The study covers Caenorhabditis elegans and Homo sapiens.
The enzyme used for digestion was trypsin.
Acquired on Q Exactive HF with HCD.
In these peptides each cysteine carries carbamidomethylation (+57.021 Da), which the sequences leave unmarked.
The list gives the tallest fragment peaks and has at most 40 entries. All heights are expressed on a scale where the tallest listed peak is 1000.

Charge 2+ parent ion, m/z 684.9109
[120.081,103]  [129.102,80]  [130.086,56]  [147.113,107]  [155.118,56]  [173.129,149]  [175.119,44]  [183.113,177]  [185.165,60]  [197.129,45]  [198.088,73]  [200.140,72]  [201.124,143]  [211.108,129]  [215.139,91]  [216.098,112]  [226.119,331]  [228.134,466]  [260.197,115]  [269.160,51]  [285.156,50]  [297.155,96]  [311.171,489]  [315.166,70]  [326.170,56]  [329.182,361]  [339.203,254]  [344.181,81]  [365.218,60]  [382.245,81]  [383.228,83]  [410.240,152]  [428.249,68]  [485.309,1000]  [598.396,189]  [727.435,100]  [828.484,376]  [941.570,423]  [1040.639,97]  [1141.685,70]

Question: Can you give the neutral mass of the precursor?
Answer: From (m/z − 1.00728) × 2 we get 1367.807 Da.

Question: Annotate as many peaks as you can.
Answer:
m/z 485.309: y4
m/z 311.171: b3-H2O
m/z 228.134: b2
m/z 941.570: y8
m/z 828.484: y7
m/z 329.182: b3
m/z 226.119: int PQ
m/z 339.203: int LPQ
m/z 598.396: y5
m/z 183.113: int TV-H2O
m/z 410.240: b4-H2O
m/z 173.129: int TV-CO
m/z 201.124: int TV
m/z 211.108: b2-NH3
m/z 260.197: y2
m/z 216.098: int NT
m/z 147.113: y1
m/z 727.435: y6
m/z 1040.639: y9
m/z 297.155: int NTV-H2O
m/z 215.139: int IT
m/z 344.181: int ITE
m/z 129.102: y1-H2O
m/z 198.088: int NT-H2O
m/z 200.140: a2
m/z 315.166: int NTV
m/z 1141.685: y10
m/z 428.249: b4
m/z 130.086: y1-NH3
m/z 326.170: int ITE-H2O
m/z 197.129: int IT-H2O

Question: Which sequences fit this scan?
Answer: LNTVITELPQLK
Match confidence: 0.99

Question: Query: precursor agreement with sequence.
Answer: The error is +3.5 ppm, given a calculated m/z of 684.9085.

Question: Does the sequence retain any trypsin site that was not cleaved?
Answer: Count: 0.

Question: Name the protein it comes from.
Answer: GMP reductase (gmpr-1, O16294, Caenorhabditis elegans), residues 114 to 125.

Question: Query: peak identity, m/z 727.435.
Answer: m/z 727.435 is assigned as y6, that is, the last 6 residues (ELPQLK), charge 1+.